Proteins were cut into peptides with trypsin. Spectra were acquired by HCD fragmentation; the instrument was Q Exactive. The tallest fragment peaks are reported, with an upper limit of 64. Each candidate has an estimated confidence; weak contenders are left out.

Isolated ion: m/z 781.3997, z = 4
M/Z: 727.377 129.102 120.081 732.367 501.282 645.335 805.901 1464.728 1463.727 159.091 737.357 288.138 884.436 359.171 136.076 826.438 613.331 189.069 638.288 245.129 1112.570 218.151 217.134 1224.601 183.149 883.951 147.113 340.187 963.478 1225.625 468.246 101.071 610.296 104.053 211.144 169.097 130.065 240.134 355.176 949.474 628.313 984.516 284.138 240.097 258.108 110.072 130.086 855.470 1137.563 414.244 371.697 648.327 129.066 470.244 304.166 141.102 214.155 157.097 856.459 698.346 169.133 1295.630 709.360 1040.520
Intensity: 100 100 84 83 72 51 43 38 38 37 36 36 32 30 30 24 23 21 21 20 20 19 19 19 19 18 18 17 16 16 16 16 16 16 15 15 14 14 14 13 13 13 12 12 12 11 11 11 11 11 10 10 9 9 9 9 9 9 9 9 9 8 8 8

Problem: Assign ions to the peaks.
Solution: {"147.113": "y1", "218.151": "y2", "501.282": "y4", "727.377": "y6", "826.438": "y7", "1137.563": "y10", "1224.601": "y11", "1295.630": "y12", "648.327": "y12²⁺", "1463.727": "y14", "732.367": "y14²⁺", "805.901": "y15²⁺", "883.951": "y17²⁺", "949.474": "y18²⁺", "645.335": "b6", "371.697": "b7²⁺", "855.470": "b8", "984.516": "b9", "1112.570": "b10", "613.331": "b11²⁺", "129.102": "y1-H2O", "130.086": "y1-NH3", "709.360": "y6-H2O", "628.313": "b6-NH3", "141.102": "int(PA-CO)", "157.097": "int(GV)", "169.097": "int(PA)", "183.149": "int(PL-CO)", "189.069": "int(MG)", "211.144": "int(PL)", "217.134": "int(PF-CO)", "240.097": "int(EQ-H2O)", "240.134": "int(PAA)", "245.129": "int(PF)", "258.108": "int(EQ)", "284.138": "int(PW)", "288.138": "int(MGV)", "304.166": "int(GVF)", "340.187": "int(PLE)", "355.176": "int(PWA)", "359.171": "int(PFN)", "468.246": "int(PLEQ)", "698.346": "int(PFNPLE)", "101.071": "immonium Q", "104.053": "immonium M", "110.072": "immonium H", "120.081": "immonium F", "159.091": "immonium W", "1464.728": "y14 iso1"}

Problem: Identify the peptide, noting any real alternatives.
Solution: GTKPFNPLEQLMGVFPAASSSHVPEPWAK (99%)

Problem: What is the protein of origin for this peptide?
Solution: 5'-3' exoribonuclease 2 homolog (Rat1, Q9VM71), residues 567 to 595.